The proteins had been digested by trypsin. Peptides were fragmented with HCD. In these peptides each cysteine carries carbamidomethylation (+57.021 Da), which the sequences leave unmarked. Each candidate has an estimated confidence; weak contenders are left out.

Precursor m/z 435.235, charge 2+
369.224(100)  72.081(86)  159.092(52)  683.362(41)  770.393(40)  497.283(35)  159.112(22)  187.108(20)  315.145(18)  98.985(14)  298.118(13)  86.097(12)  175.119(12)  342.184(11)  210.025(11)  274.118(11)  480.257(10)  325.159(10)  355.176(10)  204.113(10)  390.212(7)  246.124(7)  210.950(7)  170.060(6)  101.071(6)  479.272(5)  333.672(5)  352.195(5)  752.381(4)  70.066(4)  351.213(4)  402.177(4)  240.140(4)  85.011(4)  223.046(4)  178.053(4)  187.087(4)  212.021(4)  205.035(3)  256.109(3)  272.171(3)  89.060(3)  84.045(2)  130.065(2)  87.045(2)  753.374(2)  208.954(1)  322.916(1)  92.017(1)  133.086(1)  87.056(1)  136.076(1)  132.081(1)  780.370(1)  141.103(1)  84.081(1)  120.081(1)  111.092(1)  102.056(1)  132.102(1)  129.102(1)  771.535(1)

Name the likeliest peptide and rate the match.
{"VSWQPPR": "99%"}

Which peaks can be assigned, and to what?
mz,ion
369.22,y3
72.08,Imm-V
159.09,Imm-W
683.36,y5
770.39,y6
497.28,y4
159.11,a2
187.11,b2
315.15,internal WQ
175.12,y1
342.18,y5++
274.12,internal SW
480.26,y4-NH3
355.18,b3-H2O
246.12,internal SW-CO
101.07,Imm-Q
479.27,y4-H2O
333.67,y5-NH3++
352.20,y3-NH3
752.38,y6-H2O
70.07,Imm-P
351.21,y3-H2O
402.18,internal SWQ
256.11,internal SW-H2O
272.17,y2
84.05,Imm-Q-NH3
753.37,y6-NH3

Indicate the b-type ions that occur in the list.
b2.

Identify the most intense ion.
The peak at m/z 369.224 is assigned to y3, which represents the last 3 residues (PPR), charge 1+.

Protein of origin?
Fibronectin (FN1, P02751), residues 2012 to 2018.